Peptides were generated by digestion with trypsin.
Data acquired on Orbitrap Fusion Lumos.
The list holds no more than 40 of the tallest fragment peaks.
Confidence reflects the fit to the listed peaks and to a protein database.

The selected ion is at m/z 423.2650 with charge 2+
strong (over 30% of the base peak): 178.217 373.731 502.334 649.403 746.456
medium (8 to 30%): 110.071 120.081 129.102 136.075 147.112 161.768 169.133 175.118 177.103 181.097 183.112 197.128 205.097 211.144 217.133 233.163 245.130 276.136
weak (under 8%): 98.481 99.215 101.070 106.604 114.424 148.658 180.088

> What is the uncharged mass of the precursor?
844.515 Da, the result of (m/z minus 1.00728) times 2.

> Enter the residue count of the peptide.
It has 7 residues.

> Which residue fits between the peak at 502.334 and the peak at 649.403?
Subtraction gives 147.069, which matches the residue mass of phenylalanine (F) (147.068).

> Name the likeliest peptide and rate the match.
VPFLKNK
Estimated confidence: probable, 95%
Not ruled out: -

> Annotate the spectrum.
m/z 120.081: immonium F
m/z 129.102: y1-H2O
m/z 147.112: y1
m/z 169.133: a2
m/z 197.128: b2
m/z 217.133: int(PF-CO)
m/z 245.130: int(PF)
m/z 373.731: y6^2+
m/z 502.334: y4
m/z 649.403: y5
m/z 746.456: y6

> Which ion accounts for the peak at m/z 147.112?
The ion observed at m/z 147.112 is y1. It represents the last residue (K), charge 1+.

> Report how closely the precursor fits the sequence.
The expected m/z is 423.2658, making the error -1.9 ppm.